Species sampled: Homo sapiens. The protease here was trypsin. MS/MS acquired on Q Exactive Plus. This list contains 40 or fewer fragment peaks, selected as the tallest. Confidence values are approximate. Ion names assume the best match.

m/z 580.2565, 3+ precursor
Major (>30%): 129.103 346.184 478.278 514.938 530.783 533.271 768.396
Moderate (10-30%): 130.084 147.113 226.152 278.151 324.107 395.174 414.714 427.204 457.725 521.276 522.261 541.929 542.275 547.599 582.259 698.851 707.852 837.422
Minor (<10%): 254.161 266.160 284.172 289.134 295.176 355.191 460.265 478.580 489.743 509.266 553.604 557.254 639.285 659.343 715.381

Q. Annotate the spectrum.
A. y1 +K at 147.113, y2 +H at 284.172, y4 +PP at 478.278, b2 +RS(ph) at 324.107, b4 2+ +PR at 289.134, b6 2+ +PD at 395.174, y1-H2O at 129.103, y1-NH3 at 130.084, y2-H2O at 266.160, y4-H2O at 460.265, y12-H3PO4 2+ at 659.343, b6-H3PO4 2+ at 346.184, b7-H3PO4 2+ at 414.714, b10-H3PO4 2+ at 582.259, precursor-H3PO4 3+ at 547.599

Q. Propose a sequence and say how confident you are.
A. {"RS(ph)PRPDHPGT(ph)PPHK": "99%"}

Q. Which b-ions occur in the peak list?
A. b2, b4 and b6.

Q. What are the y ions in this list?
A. y1, y2 and y4.

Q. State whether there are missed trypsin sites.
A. Missed cleavages: 1; C-terminal to R1.

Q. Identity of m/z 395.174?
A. The annotation at m/z 395.174 is b6 2+, which stands for the first 6 residues (RSPRPD), charge 2+.